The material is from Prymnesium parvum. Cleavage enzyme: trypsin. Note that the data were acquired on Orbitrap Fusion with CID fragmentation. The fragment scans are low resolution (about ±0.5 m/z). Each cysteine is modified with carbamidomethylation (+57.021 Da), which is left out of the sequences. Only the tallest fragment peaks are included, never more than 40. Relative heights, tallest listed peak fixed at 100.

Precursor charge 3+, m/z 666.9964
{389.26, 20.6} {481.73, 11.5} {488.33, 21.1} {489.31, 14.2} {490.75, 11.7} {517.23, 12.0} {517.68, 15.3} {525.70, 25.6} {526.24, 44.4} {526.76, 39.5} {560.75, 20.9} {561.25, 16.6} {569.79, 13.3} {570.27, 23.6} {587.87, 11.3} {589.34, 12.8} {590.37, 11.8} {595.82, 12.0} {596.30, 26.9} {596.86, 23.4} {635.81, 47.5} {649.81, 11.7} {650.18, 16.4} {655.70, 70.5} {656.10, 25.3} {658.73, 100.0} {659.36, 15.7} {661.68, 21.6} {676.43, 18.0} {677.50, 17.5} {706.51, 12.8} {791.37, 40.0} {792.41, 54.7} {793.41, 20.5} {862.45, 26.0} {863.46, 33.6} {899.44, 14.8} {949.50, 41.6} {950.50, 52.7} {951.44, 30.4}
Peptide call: QTTAHALQQASADSTVNAGK (confidence 90%)
PTMs: none | Error: -4.6 ppm | Cleavages seen: 7 of 19 | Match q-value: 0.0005 | Taxon: Prymnesium parvum | Measured neutral mass: 1997.967 Da | Order not fixed by the main ion series: Q1-A10, N17-K20
Labelled peaks: {"y4": 389.26, "y5": 488.33, "b10++": 526.24, "b11++": 569.79, "y6": 589.34, "b12-H2O++": 595.82, "y7-NH3": 659.36, "y7": 676.43, "y8": 791.37, "y9": 862.45, "y10": 949.50}